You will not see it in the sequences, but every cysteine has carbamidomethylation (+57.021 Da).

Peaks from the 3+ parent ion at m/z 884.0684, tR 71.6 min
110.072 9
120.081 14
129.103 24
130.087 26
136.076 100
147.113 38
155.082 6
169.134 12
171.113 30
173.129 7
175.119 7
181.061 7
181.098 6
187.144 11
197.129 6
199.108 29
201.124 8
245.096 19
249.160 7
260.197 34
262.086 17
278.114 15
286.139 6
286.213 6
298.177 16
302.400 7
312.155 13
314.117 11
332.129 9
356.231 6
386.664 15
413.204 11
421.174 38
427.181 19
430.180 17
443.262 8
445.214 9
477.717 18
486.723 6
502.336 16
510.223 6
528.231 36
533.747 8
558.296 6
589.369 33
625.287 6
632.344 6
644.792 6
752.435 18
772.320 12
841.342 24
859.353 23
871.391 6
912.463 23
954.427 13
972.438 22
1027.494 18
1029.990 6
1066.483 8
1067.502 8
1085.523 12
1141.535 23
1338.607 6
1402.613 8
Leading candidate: TPVDDPM[Oxidation]SLLYNM[Oxidation]NDCYSK[GG]LK (98%)
PTMs: oxidation on M7, oxidation on M13 and a diglycine remnant of ubiquitin on K19 | Elemental formula: C112H176N28O40S3 | Calculated monoisotopic mass: 2649.1761 Da | Mass error: +2.8 ppm | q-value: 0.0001 | From protein: DNA-binding protein inhibitor ID-2 (ID2, Q02363) | Position in protein: 27-47 | Order taken from the database: T1-P2
Assigned peaks:
147.113 → y(1)
260.197 → y(2)
502.336 → y(3)
589.369 → y(4)
752.435 → y(5)
912.463 → y(6)
1027.494 → y(7)
1141.535 → y(8)
644.792 → y(9)^2+
1402.613 → y(10)
199.108 → b(2)
298.177 → b(3)
413.204 → b(4)
528.231 → b(5)
625.287 → b(6)
772.320 → b(7)
859.353 → b(8)
972.438 → b(9)
1085.523 → b(10)
129.103 → y(1)-18
130.087 → y(1)-17
1338.607 → y(10)-64
181.098 → b(2)-18
510.223 → b(5)-18
841.342 → b(8)-18
954.427 → b(9)-18
1067.502 → b(10)-18
171.113 → a(2)
169.134 → PV-28 internal
173.129 → SL-28 internal
197.129 → PV internal
201.124 → SL internal
245.096 → PM[Oxidation] internal
262.086 → NM[Oxidation] internal
278.114 → YN internal
312.155 → PVD internal
314.117 → PM[Oxidation]S-18 internal
332.129 → PM[Oxidation]S internal
356.231 → K[GG]L internal
427.181 → PVDD internal
443.262 → SK[GG]L internal
445.214 → PM[Oxidation]SL internal
558.296 → PM[Oxidation]SLL internal
136.076 → imm(Y)

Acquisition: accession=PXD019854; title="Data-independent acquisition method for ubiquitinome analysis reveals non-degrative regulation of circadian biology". The sample was taken from Homo sapiens. Recorded for this sample: strain: U2OS; material: cells; treatment: MG132 (proteasome inhibitor); dose: 10 µM; time: 4 h; medium: DMEM with 10% fetal bovine serum; extract: diGly (K-ε-GG) antibody enrichment; fraction: pool P2. Proteins were cut into peptides with trypsin. Run on Q Exactive, fragmented with HCD.